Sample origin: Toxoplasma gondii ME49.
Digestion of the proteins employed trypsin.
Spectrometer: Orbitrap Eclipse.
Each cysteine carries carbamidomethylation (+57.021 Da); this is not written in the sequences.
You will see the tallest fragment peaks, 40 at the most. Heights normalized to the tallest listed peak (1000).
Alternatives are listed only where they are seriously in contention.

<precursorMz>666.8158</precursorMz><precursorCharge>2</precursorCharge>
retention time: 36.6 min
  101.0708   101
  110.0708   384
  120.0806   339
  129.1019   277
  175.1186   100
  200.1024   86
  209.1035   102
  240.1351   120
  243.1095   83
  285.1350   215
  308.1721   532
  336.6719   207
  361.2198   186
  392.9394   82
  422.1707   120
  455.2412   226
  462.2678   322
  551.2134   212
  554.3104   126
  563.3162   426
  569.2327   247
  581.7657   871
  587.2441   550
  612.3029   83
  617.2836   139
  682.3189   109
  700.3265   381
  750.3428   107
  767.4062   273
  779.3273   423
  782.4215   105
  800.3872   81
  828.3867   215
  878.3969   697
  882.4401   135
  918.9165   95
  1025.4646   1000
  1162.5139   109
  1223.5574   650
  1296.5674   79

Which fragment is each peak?
y3+ (422.1707), y4+ (551.2134), y6+ (779.3273), y7+ (878.3969), y8+ (1025.4646), y9+ (1162.5139), y9++ (581.7657), y10++ (617.2836), b3+ (308.1721), b4+ (455.2412), b5+ (554.3104), b7+ (782.4215), y1-H2O+ (129.1019), internal AH (209.1035), internal HF (285.1350), imm. H (110.0708), imm. F (120.0806)

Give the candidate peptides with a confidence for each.
VAHFVLDECDK [very high, 99%]
Likely also present: EGRDEIQNGDAQKPEDDGFTTVSR, 4+, precursor 666.81. Ions: y1+ (175.1186), y3+ (361.2198), y4+ (462.2678), y5+ (563.3162), b5+ (587.2441), b6+ (700.3265), y7+ (767.4062), b7+ (828.3867), y11+ (1223.5574)